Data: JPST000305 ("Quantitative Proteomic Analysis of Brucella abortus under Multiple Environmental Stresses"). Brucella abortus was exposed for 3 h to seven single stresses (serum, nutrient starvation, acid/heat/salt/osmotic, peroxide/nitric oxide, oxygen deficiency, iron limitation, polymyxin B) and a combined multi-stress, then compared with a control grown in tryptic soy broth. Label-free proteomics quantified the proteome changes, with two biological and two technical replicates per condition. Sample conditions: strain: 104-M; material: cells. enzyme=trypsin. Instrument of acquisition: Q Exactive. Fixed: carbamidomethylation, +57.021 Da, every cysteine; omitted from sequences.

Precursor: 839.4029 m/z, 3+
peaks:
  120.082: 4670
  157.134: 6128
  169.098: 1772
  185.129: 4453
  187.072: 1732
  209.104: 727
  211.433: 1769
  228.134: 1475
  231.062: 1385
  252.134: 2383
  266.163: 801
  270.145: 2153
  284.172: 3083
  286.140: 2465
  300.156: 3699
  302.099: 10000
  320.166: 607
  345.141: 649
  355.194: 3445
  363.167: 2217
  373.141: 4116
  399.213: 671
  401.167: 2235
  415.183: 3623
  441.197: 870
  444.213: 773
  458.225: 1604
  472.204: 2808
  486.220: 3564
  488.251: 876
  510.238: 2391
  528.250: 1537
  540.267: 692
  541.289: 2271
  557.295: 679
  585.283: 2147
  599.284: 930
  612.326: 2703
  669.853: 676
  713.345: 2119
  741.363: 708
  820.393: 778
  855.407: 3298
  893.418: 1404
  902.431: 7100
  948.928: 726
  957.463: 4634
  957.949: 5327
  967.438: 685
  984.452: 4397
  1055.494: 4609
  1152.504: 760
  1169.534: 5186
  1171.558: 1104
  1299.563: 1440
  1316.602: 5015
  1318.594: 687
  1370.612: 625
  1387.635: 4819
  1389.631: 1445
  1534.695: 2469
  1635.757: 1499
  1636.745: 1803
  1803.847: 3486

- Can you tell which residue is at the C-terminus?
  Lysine, symbol K.

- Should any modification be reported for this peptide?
  Nope.

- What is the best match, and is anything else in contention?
  * LADDAVQPATFAFNAENEAWAHK	0.99

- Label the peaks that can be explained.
  284.172 [y2]; 541.289 [y4]; 612.326 [y5]; 741.363 [y6]; 855.407 [y7]; 984.452 [y8]; 1055.494 [y9]; 528.250 [y9++]; 1169.534 [y10]; 1316.602 [y11]; 1387.635 [y12]; 1534.695 [y13]; 1635.757 [y14]; 1803.847 [y16]; 902.431 [y16++]; 185.129 [b2]; 300.156 [b3]; 415.183 [b4]; 486.220 [b5]; 585.283 [b6]; 713.345 [b7]; 266.163 [y2-H2O]; 967.438 [y8-NH3]; 1152.504 [y10-NH3]; 1299.563 [y11-NH3]; 1370.612 [y12-NH3]; 893.418 [y16-H2O++]; 957.463 [y17-H2O++]; 957.949 [y17-NH3++]; 157.134 [a2]; 458.225 [a5]; 557.295 [a6]; 169.098 [internal-PA]; 187.072 [internal-AD]; 209.104 [internal-AH]; 228.134 [internal-VQ]; 231.062 [internal-DD]; 252.134 [internal-PAT-H2O]; 270.145 [internal-PAT]; 286.140 [internal-DAV]; 302.099 [internal-ADD]; 401.167 [internal-DDAV]; 488.251 [internal-PATFA]; 120.082 [imm(F)]

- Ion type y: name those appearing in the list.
  y2, y4, y5, y6, y7, y8, y9, y10, y11, y12, y13, y14 and y16.

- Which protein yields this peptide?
  NuoE, NADH dehydrogenase I, E subunit (nuoE, Q57DU7), residues 6 to 28.